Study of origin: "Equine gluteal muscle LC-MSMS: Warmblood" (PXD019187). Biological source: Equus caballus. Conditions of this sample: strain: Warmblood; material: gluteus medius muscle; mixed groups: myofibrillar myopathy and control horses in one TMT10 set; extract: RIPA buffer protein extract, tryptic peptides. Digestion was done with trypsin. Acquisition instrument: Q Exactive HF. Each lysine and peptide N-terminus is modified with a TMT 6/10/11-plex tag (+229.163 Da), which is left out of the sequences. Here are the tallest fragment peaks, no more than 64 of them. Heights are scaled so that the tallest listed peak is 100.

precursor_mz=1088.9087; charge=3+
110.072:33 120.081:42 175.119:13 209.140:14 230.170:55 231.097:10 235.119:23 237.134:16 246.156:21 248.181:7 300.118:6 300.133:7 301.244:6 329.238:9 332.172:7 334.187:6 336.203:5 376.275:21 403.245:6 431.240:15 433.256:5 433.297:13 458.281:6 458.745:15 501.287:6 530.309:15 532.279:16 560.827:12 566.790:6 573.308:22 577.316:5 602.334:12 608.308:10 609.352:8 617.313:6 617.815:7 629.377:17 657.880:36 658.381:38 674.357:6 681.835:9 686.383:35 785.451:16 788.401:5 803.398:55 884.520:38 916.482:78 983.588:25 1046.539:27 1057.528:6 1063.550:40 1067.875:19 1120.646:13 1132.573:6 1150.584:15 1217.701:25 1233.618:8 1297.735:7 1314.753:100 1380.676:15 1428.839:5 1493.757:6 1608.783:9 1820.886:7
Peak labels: 175.12 is y1 +R | 246.16 is y2 +A | 686.38 is y6 | 785.45 is y7 +V | 884.52 is y8 +V | 983.59 is y9 +V | 1120.65 is y10 +H | 560.83 is y10++ | 1217.70 is y11 +P | 609.35 is y11++ | 1314.75 is y12 +P | 657.88 is y12++ | 329.24 is b1 +V | 458.28 is b2 +E | 573.31 is b3 +D | 674.36 is b4 +T | 803.40 is b5 +E | 916.48 is b6 +I | 1063.55 is b7 +F | 1150.58 is b8 +S | 1380.68 is b10 +TE | 1493.76 is b11 +L | 1608.78 is b12 +D | 1297.74 is y12-NH3 | 1132.57 is b8-H2O | 1233.62 is b9-H2O | 301.24 is a1 | 209.14 is internal HV-CO | 231.10 is internal TE | 235.12 is internal PH | 237.13 is internal HV | 332.17 is internal PPH | 334.19 is internal PHV | 336.20 is internal HVV | 431.24 is internal PPHV | 433.26 is internal PHVV | 530.31 is internal PPHVV | 629.38 is internal PPHVVV | 110.07 is imm H | 120.08 is imm F | 230.17 is whole tag | 658.38 is y12++ iso1
Candidate peptides:
#1 VEDTEIFSTELDASAIPPHVVVPLTEAR	confident
PTMs: only the fixed ones
Molecular formula: C143[13C]4H235N34[15N]O48
Matched intensity: 81%
Bonds covered: 20 of 27